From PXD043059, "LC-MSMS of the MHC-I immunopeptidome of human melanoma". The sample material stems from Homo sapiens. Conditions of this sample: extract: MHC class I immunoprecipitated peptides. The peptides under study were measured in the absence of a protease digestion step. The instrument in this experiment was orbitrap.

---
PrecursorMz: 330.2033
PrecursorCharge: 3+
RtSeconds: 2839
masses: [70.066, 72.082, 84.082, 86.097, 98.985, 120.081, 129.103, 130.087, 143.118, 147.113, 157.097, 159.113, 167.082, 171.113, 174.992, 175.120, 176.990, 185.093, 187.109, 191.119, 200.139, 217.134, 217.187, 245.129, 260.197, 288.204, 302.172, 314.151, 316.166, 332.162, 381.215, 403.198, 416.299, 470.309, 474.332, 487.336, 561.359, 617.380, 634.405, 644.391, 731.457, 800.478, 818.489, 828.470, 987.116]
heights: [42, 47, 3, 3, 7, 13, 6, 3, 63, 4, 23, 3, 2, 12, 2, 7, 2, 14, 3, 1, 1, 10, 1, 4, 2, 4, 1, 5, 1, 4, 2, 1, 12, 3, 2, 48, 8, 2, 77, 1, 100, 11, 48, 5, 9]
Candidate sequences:
* AVSPFAKIR, high
Theoretical neutral mass: 987.5866 Da
Mass error: +1.5 ppm
Precursor neutral mass: 987.588 Da
Order not fixed by the main ion series: A1-V2
Matched peaks: 731.457 y6 | 634.405 y5 | 143.118 a2 | 818.489 y7 | 487.336 y4 | 72.082 imm(V) | 70.066 imm(P) | 157.097 int. SP-CO | 185.093 int. SP | 120.081 imm(F) | 171.113 b2 | 416.299 y3 | 800.478 y7-H2O | 217.134 int. PF-CO | 175.120 y1 | 314.151 int. SPF-H2O | 245.129 int. PF | 288.204 y2 | 332.162 int. SPF | 159.113 int. VS-CO | 86.097 imm(L/I) | 187.109 int. VS | 470.309 y4-NH3 | 84.082 imm(K-NH3) | 617.380 y5-NH3 | 167.082 int. SP-H2O | 403.198 int. SPFA | 200.139 y3-NH3²⁺ | 316.166 int. PFA